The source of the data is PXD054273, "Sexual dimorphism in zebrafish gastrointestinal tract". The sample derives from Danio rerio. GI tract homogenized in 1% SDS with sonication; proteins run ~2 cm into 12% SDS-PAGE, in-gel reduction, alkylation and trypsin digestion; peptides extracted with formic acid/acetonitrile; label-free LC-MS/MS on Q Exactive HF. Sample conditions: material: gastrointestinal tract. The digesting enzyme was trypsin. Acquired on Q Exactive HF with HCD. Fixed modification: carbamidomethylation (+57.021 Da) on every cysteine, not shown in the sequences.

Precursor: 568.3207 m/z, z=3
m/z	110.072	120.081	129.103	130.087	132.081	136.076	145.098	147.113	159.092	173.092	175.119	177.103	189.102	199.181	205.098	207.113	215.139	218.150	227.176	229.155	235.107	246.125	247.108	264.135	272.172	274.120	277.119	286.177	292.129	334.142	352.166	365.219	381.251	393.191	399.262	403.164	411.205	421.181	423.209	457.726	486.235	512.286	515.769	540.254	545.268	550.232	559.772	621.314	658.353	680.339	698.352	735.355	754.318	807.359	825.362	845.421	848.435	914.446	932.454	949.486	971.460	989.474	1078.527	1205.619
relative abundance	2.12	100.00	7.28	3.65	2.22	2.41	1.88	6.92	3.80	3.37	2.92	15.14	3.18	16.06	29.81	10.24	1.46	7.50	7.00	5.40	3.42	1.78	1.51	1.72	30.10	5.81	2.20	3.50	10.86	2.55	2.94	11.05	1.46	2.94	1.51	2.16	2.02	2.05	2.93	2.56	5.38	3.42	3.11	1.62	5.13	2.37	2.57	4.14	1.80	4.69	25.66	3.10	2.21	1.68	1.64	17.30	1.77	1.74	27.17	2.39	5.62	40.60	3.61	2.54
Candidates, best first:
1) LITALLETLNPHDPR 99%
Mods: none
Chemical formula: C76H127N21O23
Calculated monoisotopic mass: 1701.9414 Da
Precursor mass error: -0.6 ppm
Backbone bonds with an ion: 9 of 14
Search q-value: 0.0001
Source protein: Cytochrome P450 2K1-like (cyp2k20, A0A8M9PP30)
Residues: 258-272
Taxon: Danio rerio
Neutral mass: 1701.940 Da
Order not shown by the fragments: T3-A4, P11-D13
Explained peaks:
- y2, 272.172
- y8-NH3, 932.454
- a2, 199.181
- b2, 227.176
- y5, 621.314
- y9, 1078.527
- internal ITA, 286.177
- y6, 735.355
- y1, 175.119
- y8, 949.486
- immonium H, 110.072
- y7, 848.435
- b4, 399.262
- b4-H2O, 381.251
Probably co-isolated: FGSFEGFFAK (2+, m/z 568.77): y1 147.113, b2 205.098, y2 218.150, b3 292.129, y3 365.219, y4 512.286, y6 698.352, y7 845.421, y9 989.474